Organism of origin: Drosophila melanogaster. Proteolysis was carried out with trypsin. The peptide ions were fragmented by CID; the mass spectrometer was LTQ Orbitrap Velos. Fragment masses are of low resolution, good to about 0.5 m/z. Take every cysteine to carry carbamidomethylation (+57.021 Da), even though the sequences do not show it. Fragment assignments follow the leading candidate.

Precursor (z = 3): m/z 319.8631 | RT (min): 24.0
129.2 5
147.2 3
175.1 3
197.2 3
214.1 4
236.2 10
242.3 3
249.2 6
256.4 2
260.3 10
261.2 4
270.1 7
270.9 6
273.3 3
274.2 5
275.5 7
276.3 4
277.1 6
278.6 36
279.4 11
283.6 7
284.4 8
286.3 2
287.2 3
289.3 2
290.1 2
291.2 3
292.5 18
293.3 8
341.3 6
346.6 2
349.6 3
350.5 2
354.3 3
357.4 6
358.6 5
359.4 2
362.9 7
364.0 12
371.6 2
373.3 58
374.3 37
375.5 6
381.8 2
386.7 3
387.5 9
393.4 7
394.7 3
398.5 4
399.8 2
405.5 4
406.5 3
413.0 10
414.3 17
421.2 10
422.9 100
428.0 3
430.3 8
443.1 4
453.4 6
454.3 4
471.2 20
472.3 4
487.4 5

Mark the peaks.
y(1)+ 147.2; b(4)++ 236.2; y(2)+ 260.3; b(4)+ 471.2; b(4)+ M+1 472.3; y(4)+ 487.4

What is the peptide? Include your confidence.
KLNDLNIK [firm]

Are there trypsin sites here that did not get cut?
Yes, 1; the enzyme did not cut after K1.

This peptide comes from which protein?
LD43457p (CG12183, Q7K4E0), residues 379 to 386.